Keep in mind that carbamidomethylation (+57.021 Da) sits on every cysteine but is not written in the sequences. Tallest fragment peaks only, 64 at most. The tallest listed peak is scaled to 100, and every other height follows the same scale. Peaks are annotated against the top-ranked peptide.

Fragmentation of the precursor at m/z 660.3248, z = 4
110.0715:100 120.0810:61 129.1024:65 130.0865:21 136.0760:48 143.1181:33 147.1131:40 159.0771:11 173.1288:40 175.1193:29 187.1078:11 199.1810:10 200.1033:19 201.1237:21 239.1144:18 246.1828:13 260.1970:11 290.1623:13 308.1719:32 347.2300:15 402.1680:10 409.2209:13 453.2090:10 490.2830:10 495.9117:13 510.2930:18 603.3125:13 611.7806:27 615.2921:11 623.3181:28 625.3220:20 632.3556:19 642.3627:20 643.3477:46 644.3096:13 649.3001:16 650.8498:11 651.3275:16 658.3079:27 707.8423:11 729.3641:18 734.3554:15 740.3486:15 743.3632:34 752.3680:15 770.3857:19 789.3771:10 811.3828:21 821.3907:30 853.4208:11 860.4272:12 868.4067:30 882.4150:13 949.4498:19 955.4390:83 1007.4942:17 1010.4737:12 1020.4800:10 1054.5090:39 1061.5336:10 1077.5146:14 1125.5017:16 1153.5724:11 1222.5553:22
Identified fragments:
- H immonium, 110.07
- F immonium, 120.08
- y1-H2O, 129.10
- y1-NH3, 130.09
- Y immonium, 136.08
- a2, 143.12
- y1, 147.11
- TV-CO internal, 173.13
- VS internal, 187.11
- TV internal, 201.12
- HT internal, 239.11
- y2, 246.18
- b3-H2O, 290.16
- b3, 308.17
- y3, 347.23
- b4, 409.22
- HTVD internal, 453.21
- b5-H2O, 490.28
- b13^3+, 495.91
- y4, 510.29
- b6, 623.32
- y5, 625.32
- b13-H2O^2+, 734.36
- y6, 740.35
- b13^2+, 743.36
- b7-H2O, 752.37
- b7, 770.39
- y7, 811.38
- b8-H2O, 853.42
- y8, 868.41
- y9, 955.44
- b19^2+, 1007.49
- y10, 1054.51
- y11, 1153.57
First choice: AVHTVDFTADKYHVVSGADDYTVK - 0.99
Theoretical neutral mass: 2637.2711 Da
Intensity explained: 65%
Bond coverage: 15 of 23
Source protein: U3 small nucleolar RNA-associated protein 15 homolog (UTP15, Q8TED0)
Protein positions: 124-147
Species: Homo sapiens
Neutral mass: 2637.270 Da

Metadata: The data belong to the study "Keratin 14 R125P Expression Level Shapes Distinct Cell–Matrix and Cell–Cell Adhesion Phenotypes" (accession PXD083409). Species sampled: Homo sapiens. Proteolysis: trypsin. What were the spectra measured on? Q Exactive HF.